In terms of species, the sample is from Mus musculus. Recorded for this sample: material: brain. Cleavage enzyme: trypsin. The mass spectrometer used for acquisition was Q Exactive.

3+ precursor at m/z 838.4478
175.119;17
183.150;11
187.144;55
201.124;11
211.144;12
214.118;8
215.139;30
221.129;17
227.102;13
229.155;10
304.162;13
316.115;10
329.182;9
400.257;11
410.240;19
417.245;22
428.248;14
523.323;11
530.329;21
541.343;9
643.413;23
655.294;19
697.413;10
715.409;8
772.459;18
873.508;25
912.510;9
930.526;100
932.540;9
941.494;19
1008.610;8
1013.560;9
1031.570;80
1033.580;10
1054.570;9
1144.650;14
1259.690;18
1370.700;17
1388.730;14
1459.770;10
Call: TIGGVISSPELAEDLTGTEILLER - secure
PTMs: none
Molecular formula: C109H185N27O40
Monoisotopic mass: 2512.3272 Da
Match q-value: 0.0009
Neutral mass: 2512.322 Da
Order taken from the database: T1-I2, P9-E10
Fragment matches:
* 930.526 = y8
* 1031.570 = y9
* 187.144 = a2
* 215.139 = b2
* 873.508 = y7
* 643.413 = y5
* 417.245 = y3
* 530.329 = y4
* 410.240 = b5-H2O
* 655.294 = PELAED internal
* 941.494 = b10
* 772.459 = y6
* 1259.690 = y11
* 175.119 = y1
* 1370.700 = y12-H2O
* 428.248 = b5
* 1144.650 = y10
* 1388.730 = y12
* 227.102 = PE internal
* 304.162 = y2
* 201.124 = IS internal
* 400.257 = a5
* 523.323 = b6-H2O
* 316.115 = AED internal
* 1459.770 = y13
* 329.182 = b4
* 541.343 = b6
* 912.510 = y8-H2O
* 1013.560 = y9-H2O
* 1054.570 = b11
* 214.118 = GGV internal
* 715.409 = b8